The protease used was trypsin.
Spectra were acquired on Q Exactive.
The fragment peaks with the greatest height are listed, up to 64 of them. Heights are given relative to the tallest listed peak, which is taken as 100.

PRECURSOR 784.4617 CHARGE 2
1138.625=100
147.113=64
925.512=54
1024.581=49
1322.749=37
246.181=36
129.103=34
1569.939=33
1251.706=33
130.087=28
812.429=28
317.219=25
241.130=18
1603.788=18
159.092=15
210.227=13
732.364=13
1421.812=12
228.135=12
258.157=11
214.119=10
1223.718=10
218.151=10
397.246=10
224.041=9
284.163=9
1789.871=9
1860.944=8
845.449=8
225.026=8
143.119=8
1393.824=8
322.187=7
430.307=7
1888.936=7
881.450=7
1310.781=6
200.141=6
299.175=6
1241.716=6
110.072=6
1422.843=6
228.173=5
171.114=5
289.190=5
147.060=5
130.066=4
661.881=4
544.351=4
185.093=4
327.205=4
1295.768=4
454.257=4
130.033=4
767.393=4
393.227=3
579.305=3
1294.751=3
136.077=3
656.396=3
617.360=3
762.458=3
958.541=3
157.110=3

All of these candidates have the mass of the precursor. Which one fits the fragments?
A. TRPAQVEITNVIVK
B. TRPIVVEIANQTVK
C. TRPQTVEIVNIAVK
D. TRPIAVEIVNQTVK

Result: C, TRPQTVEIVNIAVK. b and y ions matched: 7 for A, 7 for B, 15 for C and 7 for D.

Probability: 99%
Annotation: 129.103 -> y1-H2O | 130.087 -> y1-NH3 | 143.119 -> int. AV-CO | 147.113 -> y1 | 171.114 -> int. AV | 200.141 -> int. NI-CO | 214.119 -> int. VN | 228.135 -> int. NI | 228.173 -> y2-H2O | 241.130 -> b2-NH3 | 246.181 -> y2 | 258.157 -> b2 | 299.175 -> int. NIA | 317.219 -> y3 | 327.205 -> int. IVN | 430.307 -> y4 | 454.257 -> b8-H2O^2 | 544.351 -> y5 | 617.360 -> b11-H2O^2 | 661.881 -> b12^2 | 812.429 -> b7 | 925.512 -> b8 | 1024.581 -> b9 | 1138.625 -> b10 | 1223.718 -> a11 | 1251.706 -> b11 | 1294.751 -> a12 | 1310.781 -> y12 | 1322.749 -> b12 | 1393.824 -> a13 | 1421.812 -> b13